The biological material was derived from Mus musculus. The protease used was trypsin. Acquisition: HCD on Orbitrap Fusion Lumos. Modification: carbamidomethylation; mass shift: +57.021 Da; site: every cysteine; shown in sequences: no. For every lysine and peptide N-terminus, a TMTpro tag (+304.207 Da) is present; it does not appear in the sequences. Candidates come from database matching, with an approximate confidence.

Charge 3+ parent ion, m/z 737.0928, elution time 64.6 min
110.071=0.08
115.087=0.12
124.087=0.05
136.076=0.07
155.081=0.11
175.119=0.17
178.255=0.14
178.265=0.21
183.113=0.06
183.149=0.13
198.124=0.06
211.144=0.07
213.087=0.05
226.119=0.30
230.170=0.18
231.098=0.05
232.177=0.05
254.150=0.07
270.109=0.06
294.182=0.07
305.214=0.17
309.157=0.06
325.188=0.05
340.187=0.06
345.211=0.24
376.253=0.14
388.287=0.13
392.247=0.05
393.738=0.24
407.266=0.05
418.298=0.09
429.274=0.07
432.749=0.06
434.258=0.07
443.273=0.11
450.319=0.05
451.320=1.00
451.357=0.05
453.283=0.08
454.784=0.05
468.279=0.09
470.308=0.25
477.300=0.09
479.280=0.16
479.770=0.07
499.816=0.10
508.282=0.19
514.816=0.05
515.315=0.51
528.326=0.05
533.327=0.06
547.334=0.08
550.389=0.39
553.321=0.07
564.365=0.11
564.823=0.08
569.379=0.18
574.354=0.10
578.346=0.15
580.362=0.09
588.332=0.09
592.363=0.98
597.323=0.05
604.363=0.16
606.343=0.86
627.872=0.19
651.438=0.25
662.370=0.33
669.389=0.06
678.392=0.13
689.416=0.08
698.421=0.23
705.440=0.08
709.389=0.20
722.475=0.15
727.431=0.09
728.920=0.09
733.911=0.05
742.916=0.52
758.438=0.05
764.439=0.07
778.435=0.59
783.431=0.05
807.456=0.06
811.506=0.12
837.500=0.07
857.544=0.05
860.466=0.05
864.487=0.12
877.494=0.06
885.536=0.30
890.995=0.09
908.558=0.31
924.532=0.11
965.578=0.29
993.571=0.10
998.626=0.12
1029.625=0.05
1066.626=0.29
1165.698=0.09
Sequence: SSLPPVLGTESDATVK 99%
Chemical formula: C85[13C]14H167N19[15N]4O32; Backbone bonds with an ion: 12 of 15; Protein match: Myosin light chain kinase, smooth muscle (Mylk, Q6PDN3); Location: 1230-1245; Taxon: Mus musculus; Precursor neutral mass: 2208.257 Da
Annotated peaks: 451.32 is y1, 592.36 is b3, 550.39 is y2, 885.54 is b6, 651.44 is y3, 305.21 is intact tag, 479.28 is b2, 722.48 is y4, 998.63 is b7, 564.37 is a3, 924.53 is y6, 574.35 is b3-H2O, 468.28 is int. PVLGT, 689.42 is b4, 705.44 is y4-NH3, 837.50 is y5, 294.18 is int. PPV, 407.27 is int. LPPV, 392.25 is b1, 857.54 is a6, 597.32 is y9-H2O²⁺